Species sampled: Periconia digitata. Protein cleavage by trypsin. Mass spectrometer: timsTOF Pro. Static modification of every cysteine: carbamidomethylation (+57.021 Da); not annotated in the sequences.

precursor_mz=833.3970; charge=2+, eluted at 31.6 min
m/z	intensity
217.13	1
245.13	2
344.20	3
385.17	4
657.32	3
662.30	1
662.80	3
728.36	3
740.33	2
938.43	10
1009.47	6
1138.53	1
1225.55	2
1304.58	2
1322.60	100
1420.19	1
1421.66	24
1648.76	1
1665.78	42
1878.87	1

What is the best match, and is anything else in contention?
MIVPSEAPTFSEAMR
Match probability: 0.99

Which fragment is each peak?
217.13 [a2], 245.13 [b2], 344.20 [b3], 385.17 [PSEA internal], 657.32 [b6], 728.36 [b7], 740.33 [y6], 938.43 [y8], 1009.47 [y9], 1138.53 [y10], 1225.55 [y11], 1304.58 [y12-H2O], 1322.60 [y12], 1421.66 [y13], 1665.78 [precursor]